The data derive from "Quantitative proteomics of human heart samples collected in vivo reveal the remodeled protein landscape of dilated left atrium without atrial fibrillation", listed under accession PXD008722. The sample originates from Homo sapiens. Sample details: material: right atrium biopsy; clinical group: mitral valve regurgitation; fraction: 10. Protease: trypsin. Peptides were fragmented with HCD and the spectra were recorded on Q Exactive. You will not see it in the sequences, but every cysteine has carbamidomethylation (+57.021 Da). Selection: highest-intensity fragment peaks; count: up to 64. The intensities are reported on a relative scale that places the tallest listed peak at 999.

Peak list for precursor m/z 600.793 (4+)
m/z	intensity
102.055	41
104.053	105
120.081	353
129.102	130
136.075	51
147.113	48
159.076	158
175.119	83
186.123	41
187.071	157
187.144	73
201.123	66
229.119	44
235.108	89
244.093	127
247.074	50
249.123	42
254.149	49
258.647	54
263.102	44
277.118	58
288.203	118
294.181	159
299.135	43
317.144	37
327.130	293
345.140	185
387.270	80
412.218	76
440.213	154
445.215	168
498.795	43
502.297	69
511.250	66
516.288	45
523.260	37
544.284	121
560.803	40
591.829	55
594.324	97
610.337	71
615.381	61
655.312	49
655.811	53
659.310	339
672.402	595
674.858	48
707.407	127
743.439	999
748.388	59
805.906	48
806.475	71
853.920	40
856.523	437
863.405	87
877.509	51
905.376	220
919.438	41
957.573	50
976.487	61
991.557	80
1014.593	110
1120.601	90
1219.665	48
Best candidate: SRSNVDMDFEVENAVLGKDFK
Probability: 99%
Not ruled out: n/a
Modifications: none
Theoretical neutral mass: 2399.1427 Da
Bond coverage: 15 of 20
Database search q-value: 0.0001
Protein match: Coagulation factor XIII A chain (F13A1, P00488)
Location: 515-535
Observed mass: 2399.143 Da
Ions assigned: 147.11 is y1, 294.18 is y2, 594.32 is y5, 707.41 is y6, 806.48 is y7, 877.51 is y8, 991.56 is y9, 1120.60 is y10, 560.80 is y10(2+), 1219.67 is y11, 610.34 is y11(2+), 674.86 is y12(2+), 748.39 is y13(2+), 805.91 is y14(2+), 445.22 is b4, 544.28 is b5, 659.31 is b6, 905.38 is b8, 129.10 is y1-H2O, 516.29 is a5, 102.06 is Imm-E, 104.05 is Imm-M, 120.08 is Imm-F